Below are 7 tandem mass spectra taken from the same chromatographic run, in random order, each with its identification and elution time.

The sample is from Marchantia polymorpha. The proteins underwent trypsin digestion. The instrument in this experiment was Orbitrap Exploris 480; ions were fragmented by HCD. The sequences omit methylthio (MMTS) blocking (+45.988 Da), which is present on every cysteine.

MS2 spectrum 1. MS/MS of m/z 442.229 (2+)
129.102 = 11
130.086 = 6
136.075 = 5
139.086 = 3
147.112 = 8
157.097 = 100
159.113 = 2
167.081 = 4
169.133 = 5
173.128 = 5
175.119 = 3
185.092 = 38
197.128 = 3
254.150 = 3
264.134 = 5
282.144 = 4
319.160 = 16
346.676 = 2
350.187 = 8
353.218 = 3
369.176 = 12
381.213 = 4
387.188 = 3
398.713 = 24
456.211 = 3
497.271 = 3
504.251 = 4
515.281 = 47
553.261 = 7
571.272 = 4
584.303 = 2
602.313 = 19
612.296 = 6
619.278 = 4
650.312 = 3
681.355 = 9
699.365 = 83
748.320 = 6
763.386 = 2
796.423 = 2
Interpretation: SPPSPVGDK
P(correct): 0.99
Ion assignments: y1 at 147.112; y3 at 319.160; y5 at 515.281; y6 at 602.313; y7 at 699.365; y7++ at 350.187; y8 at 796.423; y8++ at 398.713; b2 at 185.092; b3 at 282.144; b4 at 369.176; y1-H2O at 129.102; y1-NH3 at 130.086; y5-H2O at 497.271; y6-H2O at 584.303; y7-H2O at 681.355; b2-H2O at 167.081; b3-H2O at 264.134; a2 at 157.097; a3 at 254.150; int PV-CO at 169.133; int PV at 197.128; int PSPV at 381.213; int PSPVGD at 553.261
Recorded at 24.0 min

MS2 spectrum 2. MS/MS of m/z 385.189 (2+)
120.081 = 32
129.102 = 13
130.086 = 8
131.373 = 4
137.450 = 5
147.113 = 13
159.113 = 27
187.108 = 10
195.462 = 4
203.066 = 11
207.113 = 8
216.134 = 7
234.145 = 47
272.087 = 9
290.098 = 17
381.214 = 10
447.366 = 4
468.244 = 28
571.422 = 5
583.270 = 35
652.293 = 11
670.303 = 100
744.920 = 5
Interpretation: VSDSFSK
P(correct): 0.99
Ion assignments: y1 at 147.113; y2 at 234.145; y3 at 381.214; y4 at 468.244; y5 at 583.270; y6 at 670.303; b2 at 187.108; y1-H2O at 129.102; y1-NH3 at 130.086; y2-H2O at 216.134; y6-H2O at 652.293; a2 at 159.113; int SD at 203.066; int SDS-H2O at 272.087; int SDS at 290.098; imm. F at 120.081
Recorded at 25.4 min

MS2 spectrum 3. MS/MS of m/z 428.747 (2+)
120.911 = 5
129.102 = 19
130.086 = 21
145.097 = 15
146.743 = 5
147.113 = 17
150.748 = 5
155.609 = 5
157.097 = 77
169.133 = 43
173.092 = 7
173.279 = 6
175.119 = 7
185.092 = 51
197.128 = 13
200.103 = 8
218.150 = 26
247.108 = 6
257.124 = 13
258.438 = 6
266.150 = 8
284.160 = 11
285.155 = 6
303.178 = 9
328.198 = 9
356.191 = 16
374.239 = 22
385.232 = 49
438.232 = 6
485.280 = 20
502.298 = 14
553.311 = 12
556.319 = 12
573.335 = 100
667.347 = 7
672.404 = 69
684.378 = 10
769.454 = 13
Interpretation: SPVAQGVAK
P(correct): 0.99
Ion assignments: y1 at 147.113; y2 at 218.150; y4 at 374.239; y5 at 502.298; y6 at 573.335; y7 at 672.404; y8 at 769.454; y8++ at 385.232; b2 at 185.092; b3 at 284.160; y1-H2O at 129.102; y1-NH3 at 130.086; b3-H2O at 266.150; a2 at 157.097; int PV-CO at 169.133; int PV at 197.128; int AQ at 200.103; int AQG at 257.124; int QGV at 285.155; int VAQG at 356.191
Recorded at 20.7 min

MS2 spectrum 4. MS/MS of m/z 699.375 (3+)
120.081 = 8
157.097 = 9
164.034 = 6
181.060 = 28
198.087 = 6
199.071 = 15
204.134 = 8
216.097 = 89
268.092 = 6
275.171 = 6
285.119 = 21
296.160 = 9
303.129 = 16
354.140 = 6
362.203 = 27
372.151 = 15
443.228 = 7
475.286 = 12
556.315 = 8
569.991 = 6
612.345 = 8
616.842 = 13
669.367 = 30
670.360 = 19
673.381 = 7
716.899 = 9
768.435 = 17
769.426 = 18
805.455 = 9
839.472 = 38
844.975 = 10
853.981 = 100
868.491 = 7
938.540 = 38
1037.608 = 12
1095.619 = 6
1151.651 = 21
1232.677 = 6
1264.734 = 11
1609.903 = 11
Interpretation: SQSSPPTFLNVVAVGHISAGK
P(correct): 0.99
Ion assignments: y2 at 204.134; y3 at 275.171; y4 at 362.203; y5 at 475.286; y6 at 612.345; y7 at 669.367; y8 at 768.435; y9 at 839.472; y10 at 938.540; y11 at 1037.608; y12 at 1151.651; y13 at 1264.734; y16 at 1609.903; y16++ at 805.455; y17++ at 853.981; y20+++ at 670.360; b2 at 216.097; b3 at 303.129; y17-H2O++ at 844.975; b2-H2O at 198.087; b2-NH3 at 199.071; b3-H2O at 285.119; b4-H2O at 372.151; int VG at 157.097; int PPT at 296.160; int PPTF at 443.228; int PPTFL at 556.315; imm. F at 120.081
Recorded at 94.5 min

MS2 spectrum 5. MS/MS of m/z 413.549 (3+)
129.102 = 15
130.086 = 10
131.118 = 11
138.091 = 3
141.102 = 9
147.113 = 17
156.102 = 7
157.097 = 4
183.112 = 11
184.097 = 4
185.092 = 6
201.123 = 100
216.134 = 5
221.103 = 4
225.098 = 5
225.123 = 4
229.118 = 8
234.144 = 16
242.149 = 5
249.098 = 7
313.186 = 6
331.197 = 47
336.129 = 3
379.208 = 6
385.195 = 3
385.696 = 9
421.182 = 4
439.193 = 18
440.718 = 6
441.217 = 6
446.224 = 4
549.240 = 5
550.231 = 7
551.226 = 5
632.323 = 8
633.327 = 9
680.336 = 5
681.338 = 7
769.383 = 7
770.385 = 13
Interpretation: DLLQHSVDPSK
P(correct): 0.99
Ion assignments: y1 at 147.113; y2 at 234.144; y3 at 331.197; y4 at 446.224; y6 at 632.323; y7 at 769.383; y7++ at 385.195; b2 at 229.118; y1-H2O at 129.102; y1-NH3 at 130.086; y2-H2O at 216.134; y3-H2O at 313.186; y3-H2O++ at 157.097; a2 at 201.123; int PS at 185.092; int HS at 225.098; int LQ at 242.149; int LQH at 379.208; int HSVD at 439.193
Recorded at 48.0 min

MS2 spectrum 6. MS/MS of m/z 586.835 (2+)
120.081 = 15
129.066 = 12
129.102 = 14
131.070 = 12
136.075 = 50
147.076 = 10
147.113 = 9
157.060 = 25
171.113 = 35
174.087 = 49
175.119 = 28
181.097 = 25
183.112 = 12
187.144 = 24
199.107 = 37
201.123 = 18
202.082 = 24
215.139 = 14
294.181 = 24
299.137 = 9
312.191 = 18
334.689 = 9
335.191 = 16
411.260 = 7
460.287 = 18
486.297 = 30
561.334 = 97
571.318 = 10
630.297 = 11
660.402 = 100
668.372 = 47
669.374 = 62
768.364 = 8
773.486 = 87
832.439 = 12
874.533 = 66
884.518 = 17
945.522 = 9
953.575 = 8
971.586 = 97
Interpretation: NSPTLVTALTR
P(correct): 0.99
Ion assignments: y1 at 175.119; y4 at 460.287; y5 at 561.334; y6 at 660.402; y7 at 773.486; y8 at 874.533; y9 at 971.586; y9++ at 486.297; b2 at 202.082; b3 at 299.137; y9-H2O at 953.575; a2 at 174.087; int PT-CO at 171.113; int PT-H2O at 181.097; int VT-H2O at 183.112; int TL-CO at 187.144; int PT at 199.107; int VT at 201.123; int TL at 215.139; int PTL-H2O at 294.181; int PTL at 312.191; int PTLV at 411.260
Recorded at 69.9 min

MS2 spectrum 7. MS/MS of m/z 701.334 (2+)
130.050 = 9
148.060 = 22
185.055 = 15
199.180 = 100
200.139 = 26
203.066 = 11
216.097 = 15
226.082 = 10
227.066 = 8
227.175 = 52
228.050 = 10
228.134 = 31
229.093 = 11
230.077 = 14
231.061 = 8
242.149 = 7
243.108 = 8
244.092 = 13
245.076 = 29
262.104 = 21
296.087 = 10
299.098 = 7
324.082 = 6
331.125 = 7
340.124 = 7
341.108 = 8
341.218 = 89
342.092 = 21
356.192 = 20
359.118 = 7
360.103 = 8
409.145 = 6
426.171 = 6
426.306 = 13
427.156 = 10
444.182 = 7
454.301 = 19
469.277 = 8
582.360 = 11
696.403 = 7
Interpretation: LINLQNNSQDNE
P(correct): 0.99
Ion assignments: y1 at 148.060; y2 at 262.104; b2 at 227.175; b3 at 341.218; b4 at 454.301; b5 at 582.360; b6 at 696.403; y1-H2O at 130.050; y2-H2O at 244.092; y2-NH3 at 245.076; y3-H2O at 359.118; y3-NH3 at 360.103; a2 at 199.180; a4 at 426.306; int IN-CO at 200.139; int SQ at 216.097; int IN at 228.134; int NN at 229.093; int DN at 230.077; int LQ at 242.149; int QN at 243.108; int SQD at 331.125; int NLQ at 356.192; int QNNS at 444.182; int INLQ at 469.277
Recorded at 62.7 min